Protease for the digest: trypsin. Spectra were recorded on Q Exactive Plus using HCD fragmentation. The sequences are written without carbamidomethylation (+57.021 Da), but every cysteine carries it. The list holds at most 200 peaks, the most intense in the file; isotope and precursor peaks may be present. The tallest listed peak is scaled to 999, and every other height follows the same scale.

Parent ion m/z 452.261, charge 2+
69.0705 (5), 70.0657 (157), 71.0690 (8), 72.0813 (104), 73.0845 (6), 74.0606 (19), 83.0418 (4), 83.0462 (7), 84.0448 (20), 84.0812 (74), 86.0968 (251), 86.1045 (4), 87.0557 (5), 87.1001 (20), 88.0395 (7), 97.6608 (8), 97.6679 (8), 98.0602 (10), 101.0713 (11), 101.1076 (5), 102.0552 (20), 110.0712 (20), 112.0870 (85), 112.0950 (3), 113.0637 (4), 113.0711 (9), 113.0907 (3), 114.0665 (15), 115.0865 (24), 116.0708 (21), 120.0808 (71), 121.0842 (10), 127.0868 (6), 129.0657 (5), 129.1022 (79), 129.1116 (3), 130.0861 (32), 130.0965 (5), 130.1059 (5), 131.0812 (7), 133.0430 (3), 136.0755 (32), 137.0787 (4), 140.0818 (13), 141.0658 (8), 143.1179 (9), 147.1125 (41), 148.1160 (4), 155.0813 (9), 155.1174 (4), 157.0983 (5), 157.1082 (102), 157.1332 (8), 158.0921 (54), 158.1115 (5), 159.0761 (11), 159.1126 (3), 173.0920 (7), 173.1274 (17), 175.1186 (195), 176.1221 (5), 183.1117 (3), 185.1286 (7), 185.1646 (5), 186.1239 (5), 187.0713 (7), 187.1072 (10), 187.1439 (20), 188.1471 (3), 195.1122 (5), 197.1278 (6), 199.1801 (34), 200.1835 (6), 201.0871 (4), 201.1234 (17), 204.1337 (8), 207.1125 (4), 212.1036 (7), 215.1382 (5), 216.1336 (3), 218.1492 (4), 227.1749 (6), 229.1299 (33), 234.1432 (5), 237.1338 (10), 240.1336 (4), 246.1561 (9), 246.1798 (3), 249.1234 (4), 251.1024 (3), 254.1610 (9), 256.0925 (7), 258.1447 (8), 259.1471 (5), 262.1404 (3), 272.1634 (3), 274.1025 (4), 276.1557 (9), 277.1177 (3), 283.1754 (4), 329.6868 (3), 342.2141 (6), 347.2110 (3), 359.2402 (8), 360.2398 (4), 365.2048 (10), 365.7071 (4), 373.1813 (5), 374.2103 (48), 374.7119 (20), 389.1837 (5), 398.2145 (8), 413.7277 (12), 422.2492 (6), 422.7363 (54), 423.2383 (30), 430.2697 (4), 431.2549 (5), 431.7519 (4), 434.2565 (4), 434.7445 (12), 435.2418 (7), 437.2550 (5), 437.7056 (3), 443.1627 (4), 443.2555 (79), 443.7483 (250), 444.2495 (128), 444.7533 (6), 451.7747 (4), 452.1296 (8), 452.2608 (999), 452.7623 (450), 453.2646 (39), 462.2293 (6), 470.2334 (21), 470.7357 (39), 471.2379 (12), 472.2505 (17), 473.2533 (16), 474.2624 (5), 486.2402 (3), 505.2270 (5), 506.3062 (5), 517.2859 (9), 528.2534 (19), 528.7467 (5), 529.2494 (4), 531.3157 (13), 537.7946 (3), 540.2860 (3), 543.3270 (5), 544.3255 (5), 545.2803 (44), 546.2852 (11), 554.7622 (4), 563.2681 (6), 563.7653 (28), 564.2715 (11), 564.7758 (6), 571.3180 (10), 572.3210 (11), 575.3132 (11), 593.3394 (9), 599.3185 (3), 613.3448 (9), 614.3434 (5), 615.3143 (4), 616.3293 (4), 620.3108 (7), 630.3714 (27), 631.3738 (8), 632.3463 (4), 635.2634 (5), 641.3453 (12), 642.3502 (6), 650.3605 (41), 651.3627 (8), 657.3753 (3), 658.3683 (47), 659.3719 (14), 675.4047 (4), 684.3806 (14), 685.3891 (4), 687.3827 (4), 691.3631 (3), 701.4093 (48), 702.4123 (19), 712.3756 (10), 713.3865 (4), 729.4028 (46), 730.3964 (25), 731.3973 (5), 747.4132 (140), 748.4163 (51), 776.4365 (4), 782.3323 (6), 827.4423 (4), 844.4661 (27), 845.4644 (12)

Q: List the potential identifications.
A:
  RPGSFLAR: confident, 99%

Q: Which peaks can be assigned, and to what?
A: 70.0657: imm P | 71.0690: imm P 13C | 86.0968: imm L/I | 87.1001: imm L/I 13C | 112.0870: imm R-NH3 | 120.0808: imm F | 121.0842: imm F 13C | 127.0868: int. PG-CO | 129.1116: a(1) | 155.0813: int. PG | 157.1082: y(1)-H2O | 157.1332: int. LA-CO | 158.0921: y(1)-NH3 | 158.1115: y(1)-H2O 13C | 175.1186: y(1) | 176.1221: y(1) 13C | 185.1286: int. LA | 229.1299: y(2)-NH3 | 237.1338: b(2)-NH3 | 246.1561: y(2) | 254.1610: b(2) | 329.6868: b(6)++ | 342.2141: y(3)-NH3 | 359.2402: y(3) | 360.2398: y(3) 13C | 365.2048: b(7)++ | 365.7071: b(7)++ 13C | 374.2103: y(7)++ | 374.7119: y(7)++ 13C | 389.1837: int. PGSF | 398.2145: b(4) | 443.2555: parent-H2O++ | 443.7483: parent-NH3++ | 444.2495: parent-NH3++ 13C | 444.7533: parent-NH3++ 13C2 | 452.2608: parent++ | 452.7623: parent++ 13C | 453.2646: parent++ 13C2 | 506.3062: y(4) | 517.2859: a(5) | 528.2534: b(5)-NH3 | 545.2803: b(5) | 546.2852: b(5) 13C | 593.3394: y(5) | 630.3714: a(6) | 631.3738: a(6) 13C | 632.3463: y(6)-H2O | 641.3453: b(6)-NH3 | 642.3502: b(6)-NH3 13C | 650.3605: y(6) | 651.3627: y(6) 13C | 658.3683: b(6) | 659.3719: b(6) 13C | 701.4093: a(7) | 702.4123: a(7) 13C | 712.3756: b(7)-NH3 | 729.4028: b(7) | 747.4132: y(7) | 748.4163: y(7) 13C